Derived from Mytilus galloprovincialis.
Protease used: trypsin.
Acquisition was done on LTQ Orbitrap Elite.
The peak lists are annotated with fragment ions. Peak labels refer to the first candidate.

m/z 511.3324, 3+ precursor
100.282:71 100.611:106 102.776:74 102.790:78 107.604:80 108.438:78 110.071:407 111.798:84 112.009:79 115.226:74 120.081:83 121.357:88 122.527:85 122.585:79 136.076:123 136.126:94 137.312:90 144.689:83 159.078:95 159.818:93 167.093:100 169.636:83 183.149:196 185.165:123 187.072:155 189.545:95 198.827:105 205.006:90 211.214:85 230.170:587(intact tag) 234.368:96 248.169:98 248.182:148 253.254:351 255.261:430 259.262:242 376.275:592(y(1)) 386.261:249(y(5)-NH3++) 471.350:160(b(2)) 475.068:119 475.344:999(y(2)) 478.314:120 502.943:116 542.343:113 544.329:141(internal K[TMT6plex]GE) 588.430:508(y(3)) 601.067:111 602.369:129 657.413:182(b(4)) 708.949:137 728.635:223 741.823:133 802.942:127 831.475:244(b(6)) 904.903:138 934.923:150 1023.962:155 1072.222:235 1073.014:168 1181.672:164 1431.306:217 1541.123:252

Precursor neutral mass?
Neutral mass: 1530.975 Da; formula: (m/z − 1.00728) × 3.

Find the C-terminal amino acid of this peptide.
Lysine, K.

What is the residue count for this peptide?
Its length is 10 residues.

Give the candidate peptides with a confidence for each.
LK[TMT6plex]GESSILVK[TMT6plex]
Est. probability: 99%

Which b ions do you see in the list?
b2, b4 and b6.

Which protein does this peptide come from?
Vitellogenin domain-containing protein (MGAL_10B068583, A0A8B6DJL7), residues 1085 to 1094.